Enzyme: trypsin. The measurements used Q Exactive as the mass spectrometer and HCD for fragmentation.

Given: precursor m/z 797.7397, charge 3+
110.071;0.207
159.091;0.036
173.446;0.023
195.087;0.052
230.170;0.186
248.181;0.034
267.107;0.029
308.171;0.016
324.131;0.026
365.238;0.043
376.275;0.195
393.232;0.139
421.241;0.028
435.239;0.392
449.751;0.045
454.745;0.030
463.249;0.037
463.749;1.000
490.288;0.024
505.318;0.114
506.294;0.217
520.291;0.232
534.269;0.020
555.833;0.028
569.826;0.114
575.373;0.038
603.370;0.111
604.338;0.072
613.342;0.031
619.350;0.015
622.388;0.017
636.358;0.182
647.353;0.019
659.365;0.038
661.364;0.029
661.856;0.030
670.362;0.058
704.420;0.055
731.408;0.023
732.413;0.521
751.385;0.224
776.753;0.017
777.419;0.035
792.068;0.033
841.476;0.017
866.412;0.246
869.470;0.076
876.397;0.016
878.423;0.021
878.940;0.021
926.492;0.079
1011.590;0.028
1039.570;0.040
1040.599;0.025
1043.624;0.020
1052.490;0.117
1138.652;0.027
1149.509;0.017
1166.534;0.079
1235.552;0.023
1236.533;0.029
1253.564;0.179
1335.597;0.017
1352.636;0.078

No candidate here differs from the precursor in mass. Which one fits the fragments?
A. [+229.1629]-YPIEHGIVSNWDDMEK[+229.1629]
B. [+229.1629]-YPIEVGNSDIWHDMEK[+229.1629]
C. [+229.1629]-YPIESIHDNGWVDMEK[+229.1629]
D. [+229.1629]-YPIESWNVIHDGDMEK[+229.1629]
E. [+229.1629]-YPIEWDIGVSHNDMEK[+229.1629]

[+229.1629]-YPIEHGIVSNWDDMEK[+229.1629], labeled A.

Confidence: 99%
Fragment assignments:
376.275 → y_1
505.318 → y_2
636.358 → y_3
751.385 → y_4
866.412 → y_5
1052.490 → y_6
1166.534 → y_7
1253.564 → y_8
1352.636 → y_9
393.232 → b_1
490.288 → b_2
603.370 → b_3
732.413 → b_4
869.470 → b_5
435.239 → b_5 2+
926.492 → b_6
463.749 → b_6 2+
1039.570 → b_7
520.291 → b_7 2+
1138.652 → b_8
569.826 → b_8 2+
613.342 → b_9 2+
670.362 → b_10 2+
878.423 → b_13 2+
1149.509 → y_7-NH3
1235.552 → y_8-H2O
1236.533 → y_8-NH3
1335.597 → y_9-NH3
454.745 → b_6-H2O 2+
604.338 → b_9-H2O 2+
661.364 → b_10-H2O 2+
661.856 → b_10-NH3 2+
365.238 → a_1
575.373 → a_3
704.420 → a_4
841.476 → a_5
792.068 → precursor-NH3 3+
195.087 → int HG
267.107 → int EH
308.171 → int HGI
324.131 → int EHG
534.269 → int PIEHG
647.353 → int PIEHGI
110.071 → H immonium
159.091 → W immonium
230.170 → whole tag